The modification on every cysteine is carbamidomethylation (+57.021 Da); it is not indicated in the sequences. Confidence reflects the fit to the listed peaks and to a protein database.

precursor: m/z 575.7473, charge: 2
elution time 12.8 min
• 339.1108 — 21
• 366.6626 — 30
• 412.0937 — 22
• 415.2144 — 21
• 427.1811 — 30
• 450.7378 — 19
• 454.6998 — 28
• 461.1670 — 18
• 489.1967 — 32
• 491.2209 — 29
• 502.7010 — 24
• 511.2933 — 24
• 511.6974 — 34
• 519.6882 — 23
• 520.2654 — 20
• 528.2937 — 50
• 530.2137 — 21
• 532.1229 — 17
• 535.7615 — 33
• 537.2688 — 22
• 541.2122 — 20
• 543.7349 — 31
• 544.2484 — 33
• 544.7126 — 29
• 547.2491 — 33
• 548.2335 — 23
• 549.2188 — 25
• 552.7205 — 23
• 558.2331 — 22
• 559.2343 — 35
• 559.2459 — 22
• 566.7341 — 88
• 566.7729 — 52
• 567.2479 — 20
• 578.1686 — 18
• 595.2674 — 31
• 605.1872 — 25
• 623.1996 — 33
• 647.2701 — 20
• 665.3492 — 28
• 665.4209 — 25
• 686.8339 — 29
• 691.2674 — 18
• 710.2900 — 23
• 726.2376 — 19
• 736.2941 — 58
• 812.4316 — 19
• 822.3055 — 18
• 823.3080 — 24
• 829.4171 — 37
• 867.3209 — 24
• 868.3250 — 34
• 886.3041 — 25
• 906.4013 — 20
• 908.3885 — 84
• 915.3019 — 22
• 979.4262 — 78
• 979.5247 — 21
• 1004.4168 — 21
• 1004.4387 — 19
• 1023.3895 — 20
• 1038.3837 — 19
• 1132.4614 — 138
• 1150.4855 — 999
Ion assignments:
415.21: y3
454.70: y6++
502.70: b8++
528.29: y4
566.73: p-H2O++
605.19: b5-H2O
623.20: b5
665.35: y5
736.29: b6
867.32: b7
908.39: y6
979.43: y7
1150.49: p
Assignment: GNAY(+79.97)HLMHK
Confidence: confident
PTMs: phosphorylation on Y4
Elemental formula: C47H72N15O15PS
Calculated monoisotopic mass: 1149.4791 Da
Share of listed intensity explained: 53%
Bond coverage: 7 of 8
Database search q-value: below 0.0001
Observed mass: 1149.480 Da
Residues the ladder does not order: G1-N2

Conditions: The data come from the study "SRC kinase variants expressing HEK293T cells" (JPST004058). The sample is from Homo sapiens. Sample conditions: strain: HEK293T; material: cell lysate; extract: TiO2 phosphopeptide enrichment. Cleaved with trypsin.